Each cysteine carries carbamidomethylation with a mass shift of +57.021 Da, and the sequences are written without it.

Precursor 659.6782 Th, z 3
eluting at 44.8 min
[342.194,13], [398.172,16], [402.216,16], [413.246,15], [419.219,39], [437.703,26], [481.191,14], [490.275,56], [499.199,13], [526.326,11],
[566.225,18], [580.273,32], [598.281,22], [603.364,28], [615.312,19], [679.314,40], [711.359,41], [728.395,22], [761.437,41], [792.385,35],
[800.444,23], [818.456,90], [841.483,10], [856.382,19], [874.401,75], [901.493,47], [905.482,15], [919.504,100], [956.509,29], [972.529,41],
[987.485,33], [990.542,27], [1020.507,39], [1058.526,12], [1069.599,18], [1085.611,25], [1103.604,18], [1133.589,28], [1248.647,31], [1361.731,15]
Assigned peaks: [(490.275, "y4"), (603.364, "y5 +L"), (818.456, "y7 +SQ"), (919.504, "y8 +T"), (990.542, "y9 +A"), (1103.604, "y10 +L"), (874.401, "b9"), (987.485, "b10 +L"), (1058.526, "b11 +A"), (800.444, "y7-H2O"), (901.493, "y8-H2O"), (972.529, "y9-H2O"), (1085.611, "y10-H2O"), (856.382, "b9-H2O")]
Ranked matches: {"MVTSSSSPPLATSQLPVM(+15.99)K": 0.90}
Molecular formula: C84H145N21O29S2
Calculated mass: 1975.9959 Da
Error: +8.5 ppm
Matched intensity: 49%
Bond coverage: 6 of 18
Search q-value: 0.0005
Protein: Putative F-box/LRR-repeat protein 22 (FBL22, Q9M0U6)
Residues: 1-19
Observed mass: 1976.013 Da
Likely interfering peptide: ALLDLLLEDM(+15.99)R (2+), giving b4 413.246, b5 526.326, y5 679.314, y7 905.482

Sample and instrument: Sample from Arabidopsis thaliana. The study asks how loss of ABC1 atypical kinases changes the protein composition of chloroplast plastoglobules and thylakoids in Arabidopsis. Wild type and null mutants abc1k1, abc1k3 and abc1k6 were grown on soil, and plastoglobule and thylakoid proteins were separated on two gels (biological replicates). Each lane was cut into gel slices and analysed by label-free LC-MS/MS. Conditions of this sample: strain: Col-0; time: 2.5 weeks growth; medium: soil, 16 hour photoperiod. Protease: trypsin. Spectrometer: Q Exactive.